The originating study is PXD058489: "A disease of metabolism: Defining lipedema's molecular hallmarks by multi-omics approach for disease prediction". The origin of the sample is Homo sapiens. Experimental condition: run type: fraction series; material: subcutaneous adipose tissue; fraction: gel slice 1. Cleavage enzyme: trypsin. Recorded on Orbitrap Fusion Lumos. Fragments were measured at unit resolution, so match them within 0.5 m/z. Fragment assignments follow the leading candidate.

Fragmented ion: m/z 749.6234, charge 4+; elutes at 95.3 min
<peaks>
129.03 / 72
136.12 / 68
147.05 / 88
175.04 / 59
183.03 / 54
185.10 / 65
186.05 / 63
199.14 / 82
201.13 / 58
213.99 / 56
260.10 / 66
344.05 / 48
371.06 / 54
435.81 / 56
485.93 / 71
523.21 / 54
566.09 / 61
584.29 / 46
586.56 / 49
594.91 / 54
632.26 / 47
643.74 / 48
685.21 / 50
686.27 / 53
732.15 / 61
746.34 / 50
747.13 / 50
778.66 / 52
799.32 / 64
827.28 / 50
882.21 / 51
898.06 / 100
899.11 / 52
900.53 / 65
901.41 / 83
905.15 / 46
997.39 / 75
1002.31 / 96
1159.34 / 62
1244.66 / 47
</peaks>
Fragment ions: 147.05 is y(1); 260.10 is y(2); 901.41 is y(8); 1002.31 is y(9); 778.66 is y(15) 2+; 213.99 is b(2); 799.32 is b(7); 746.34 is b(22) 3+; 129.03 is y(1)-H2O; 997.39 is b(9) or b(19) 2+
Best hit: VNSLTHM[Oxidation]VVVVDESSGDHATAALEEQLK
Confidence: 90%
PTMs: oxidation on M7
Formula: C126H207N35O47S
Theoretical neutral mass: 2994.4604 Da
Intensity explained: 29%
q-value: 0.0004
Protein match: Dystrophin (DMD, P11532)
Location: 507-534
Species: Homo sapiens
Neutral mass: 2994.464 Da
Stretches of unproven order: V1-N2, S3-M7, V8-E13, S14-A19, L23-Q26